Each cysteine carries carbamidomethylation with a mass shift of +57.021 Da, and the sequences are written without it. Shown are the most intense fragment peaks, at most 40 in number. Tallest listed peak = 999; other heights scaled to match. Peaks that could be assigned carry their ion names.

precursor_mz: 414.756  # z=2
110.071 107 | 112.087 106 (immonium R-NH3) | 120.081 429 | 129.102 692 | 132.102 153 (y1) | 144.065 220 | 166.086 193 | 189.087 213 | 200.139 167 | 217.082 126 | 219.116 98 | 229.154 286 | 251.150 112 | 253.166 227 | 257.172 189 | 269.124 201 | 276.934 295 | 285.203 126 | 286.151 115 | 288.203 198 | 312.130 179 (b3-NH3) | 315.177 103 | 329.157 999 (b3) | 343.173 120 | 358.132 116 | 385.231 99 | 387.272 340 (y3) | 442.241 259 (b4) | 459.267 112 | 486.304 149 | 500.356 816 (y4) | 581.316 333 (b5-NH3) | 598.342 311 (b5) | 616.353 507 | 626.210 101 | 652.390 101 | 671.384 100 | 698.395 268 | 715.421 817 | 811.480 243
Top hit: RGDIRVL
Match confidence: 99%
Molecular formula: C35H65N13O10
Explained intensity: 34%
Backbone bonds with an ion: 4 of 6
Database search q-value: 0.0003
Precursor neutral mass: 827.497 Da
Residues whose order the peaks leave open: R1-D3

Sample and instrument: Taxonomy: Caenorhabditis elegans. Sample details: strain: syp-4::ha(ie29); gfp::cosa-1(meIs8); genotype: HA-tagged SYP-4, GFP-tagged COSA-1; material: meiotic nuclei from germline; time: young adult (48 hours after L1); medium: peptone-enriched nematode growth medium with E. coli OP50; treatment: bait: anti-HA antibody (SYP-4::HA); extract: anti-HA immunoprecipitation, in-gel digestion. Digested with chymotrypsin.